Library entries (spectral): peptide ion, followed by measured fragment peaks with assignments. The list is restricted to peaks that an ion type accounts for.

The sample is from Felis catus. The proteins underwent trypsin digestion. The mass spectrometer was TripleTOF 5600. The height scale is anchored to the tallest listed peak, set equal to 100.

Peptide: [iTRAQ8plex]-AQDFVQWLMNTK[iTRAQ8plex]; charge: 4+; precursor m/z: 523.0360
-----
[159.094, 51] [imm(W)],
[376.248, 78] [b1],
[414.212, 13] [int VQW],
[451.326, 29] [y1],
[504.302, 17] [b2],
[552.363, 15] [y2],
[602.312, 14] [b3-NH3],
[619.335, 100] [b3],
[648.394, 22] [y3-H2O],
[666.416, 20] [y3],
[766.413, 21] [b4],
[865.476, 14] [b5],
[993.518, 32] [b6]
-----
Match confidence: very high, 99%

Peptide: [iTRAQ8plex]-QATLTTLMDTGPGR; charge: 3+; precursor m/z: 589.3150
-----
[158.094, 37] [y1-NH3],
[175.119, 100] [y1],
[386.216, 35] [y4],
[433.271, 57] [b1],
[487.267, 65] [y5],
[504.300, 50] [b2],
[587.338, 46] [b3-H2O],
[602.297, 40] [y6],
[605.345, 62] [b3],
[733.330, 41] [y7],
[902.523, 32] [b6-H2O]
-----
Match confidence: very high, 99%

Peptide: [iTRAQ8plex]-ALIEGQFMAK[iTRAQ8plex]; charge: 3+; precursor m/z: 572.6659
-----
[104.055, 7] [imm(M)],
[305.213, 21] [whole tag],
[376.249, 82] [b1],
[451.316, 62] [y1],
[461.341, 12] [a2],
[489.331, 100] [b2],
[522.349, 37] [y2],
[602.414, 30] [b3],
[653.393, 10] [y3],
[731.451, 16] [b4],
[916.539, 13] [b6]
-----
Match confidence: very high, 99%

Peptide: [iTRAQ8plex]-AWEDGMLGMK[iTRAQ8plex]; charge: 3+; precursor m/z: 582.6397
-----
[159.094, 14] [imm(W)],
[305.211, 24] [whole tag],
[376.247, 54] [b1],
[451.312, 100] [y1],
[562.324, 29] [b2],
[639.375, 33] [y3],
[752.468, 11] [y4],
[806.391, 12] [b4],
[863.404, 65] [b5],
[994.460, 18] [b6]
-----
Match confidence: very high, 99%